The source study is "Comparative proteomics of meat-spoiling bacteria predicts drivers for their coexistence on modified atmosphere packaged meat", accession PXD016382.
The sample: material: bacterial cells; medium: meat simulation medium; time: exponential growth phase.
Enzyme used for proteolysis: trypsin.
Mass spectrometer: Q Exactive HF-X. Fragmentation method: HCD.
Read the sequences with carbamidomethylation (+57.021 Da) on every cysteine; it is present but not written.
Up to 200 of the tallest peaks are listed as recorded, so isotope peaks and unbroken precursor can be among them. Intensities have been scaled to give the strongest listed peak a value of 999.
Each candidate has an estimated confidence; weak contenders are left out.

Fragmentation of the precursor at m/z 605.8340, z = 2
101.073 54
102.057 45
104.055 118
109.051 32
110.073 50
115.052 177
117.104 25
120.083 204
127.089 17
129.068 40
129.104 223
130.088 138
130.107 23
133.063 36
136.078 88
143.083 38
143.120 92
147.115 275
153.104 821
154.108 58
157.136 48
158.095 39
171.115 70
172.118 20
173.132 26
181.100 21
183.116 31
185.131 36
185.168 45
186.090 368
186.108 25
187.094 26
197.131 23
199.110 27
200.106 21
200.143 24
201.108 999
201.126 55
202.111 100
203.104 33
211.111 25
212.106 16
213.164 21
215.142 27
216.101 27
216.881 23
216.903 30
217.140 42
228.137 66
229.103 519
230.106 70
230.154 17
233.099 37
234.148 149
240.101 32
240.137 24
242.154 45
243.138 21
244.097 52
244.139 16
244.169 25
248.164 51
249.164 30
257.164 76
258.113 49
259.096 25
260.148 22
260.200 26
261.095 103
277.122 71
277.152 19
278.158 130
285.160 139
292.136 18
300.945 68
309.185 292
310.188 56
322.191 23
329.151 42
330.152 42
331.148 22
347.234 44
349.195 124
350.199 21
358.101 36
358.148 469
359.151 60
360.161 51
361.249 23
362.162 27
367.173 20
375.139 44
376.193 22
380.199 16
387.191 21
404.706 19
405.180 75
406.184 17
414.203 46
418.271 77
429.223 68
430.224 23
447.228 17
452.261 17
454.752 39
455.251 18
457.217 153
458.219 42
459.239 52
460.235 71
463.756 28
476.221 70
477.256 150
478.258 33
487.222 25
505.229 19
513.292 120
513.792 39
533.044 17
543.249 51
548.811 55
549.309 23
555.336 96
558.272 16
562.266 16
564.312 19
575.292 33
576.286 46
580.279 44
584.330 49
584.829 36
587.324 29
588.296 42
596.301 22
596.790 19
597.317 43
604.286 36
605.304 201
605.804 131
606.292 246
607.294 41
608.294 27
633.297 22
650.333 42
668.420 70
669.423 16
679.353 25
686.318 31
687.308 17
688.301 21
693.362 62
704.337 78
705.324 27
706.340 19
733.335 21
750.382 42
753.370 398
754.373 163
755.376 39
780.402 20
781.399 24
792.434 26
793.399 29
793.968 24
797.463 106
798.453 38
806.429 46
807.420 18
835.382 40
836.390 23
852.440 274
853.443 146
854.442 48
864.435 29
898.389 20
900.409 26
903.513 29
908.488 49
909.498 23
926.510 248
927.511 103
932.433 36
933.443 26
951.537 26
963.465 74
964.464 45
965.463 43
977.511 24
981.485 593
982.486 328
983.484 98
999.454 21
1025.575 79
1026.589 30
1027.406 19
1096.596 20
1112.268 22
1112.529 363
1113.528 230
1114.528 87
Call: (+43.01)-AAVEELHAISK (0.85)
PTMs: carbamylation on the N-terminus | Mass error: +14.9 ppm | Intensity explained: 21% | Bond coverage: 10 of 10 | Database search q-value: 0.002 | Order not shown by the fragments: none
Fragment matches: 102.06 immonium E; 110.07 immonium H; 115.05 b1; 129.10 y1-H2O; 130.09 y1-NH3; 130.11 y1-H2O+i; 147.12 y1; 158.10 a2; 186.09 b2; 187.09 b2+i; 234.15 y2; 257.16 a3; 285.16 b3; 322.19 internal LHA; 347.23 y3; 380.20 internal ELH; 414.20 b4; 418.27 y4; 454.75 y8-H2O^2; 455.25 y8-H2O^2+i; 463.76 y8^2; 513.29 y9^2; 513.79 y9^2+i; 543.25 b5; 548.81 y10^2; 549.31 y10^2+i; 555.34 y5; 597.32 precursor-NH3^2; 668.42 y6; 669.42 y6+i; 793.40 b7; 797.46 y7; 864.44 b8; 908.49 y8-H2O; 909.50 y8-H2O+i; 926.51 y8; 927.51 y8+i; 977.51 b9; 1025.58 y9